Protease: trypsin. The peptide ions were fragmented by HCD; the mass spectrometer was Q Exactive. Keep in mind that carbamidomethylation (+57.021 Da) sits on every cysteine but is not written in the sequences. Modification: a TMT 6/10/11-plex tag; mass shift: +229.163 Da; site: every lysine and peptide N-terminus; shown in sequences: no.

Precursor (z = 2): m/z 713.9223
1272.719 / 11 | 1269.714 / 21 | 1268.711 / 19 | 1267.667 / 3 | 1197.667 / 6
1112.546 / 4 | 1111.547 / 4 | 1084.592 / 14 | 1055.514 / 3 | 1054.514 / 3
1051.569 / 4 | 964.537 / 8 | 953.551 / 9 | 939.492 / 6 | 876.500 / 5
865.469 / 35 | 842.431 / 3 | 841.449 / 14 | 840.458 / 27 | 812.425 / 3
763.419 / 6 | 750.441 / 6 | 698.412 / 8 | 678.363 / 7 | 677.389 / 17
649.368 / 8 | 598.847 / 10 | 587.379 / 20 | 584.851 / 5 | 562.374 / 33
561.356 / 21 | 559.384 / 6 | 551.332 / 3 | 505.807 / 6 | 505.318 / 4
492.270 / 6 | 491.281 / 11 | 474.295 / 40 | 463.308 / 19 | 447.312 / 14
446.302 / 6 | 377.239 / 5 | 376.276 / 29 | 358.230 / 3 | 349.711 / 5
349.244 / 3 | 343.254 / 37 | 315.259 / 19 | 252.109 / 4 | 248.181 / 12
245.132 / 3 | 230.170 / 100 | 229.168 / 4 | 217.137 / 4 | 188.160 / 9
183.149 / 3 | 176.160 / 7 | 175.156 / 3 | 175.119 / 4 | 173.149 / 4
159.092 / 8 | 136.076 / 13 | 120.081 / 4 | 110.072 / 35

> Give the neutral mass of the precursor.
M = (m/z − 1.00728) × 2 = 1425.830 Da.

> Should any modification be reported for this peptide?
No modifications to list.

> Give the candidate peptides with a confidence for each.
LMIYDVSK - 99%

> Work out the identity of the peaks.
136.08,Y immonium
217.14,int(MI-CO)
230.17,tag ion
245.13,int(MI)
315.26,a1
343.25,b1
376.28,y1
446.30,a2
463.31,y2
474.30,b2
559.38,a3
562.37,y3
587.38,b3
750.44,b4
865.47,b5
953.55,y6
964.54,b6
1051.57,b7
1084.59,y7
Likely co-fragmented peptide: FNWYVDGVEVHNAK/3 at m/z 712.72, with y2 447.31, b2 491.28, y3 561.36, y4 698.41, b5 939.49, b6 1054.51, b7 1111.55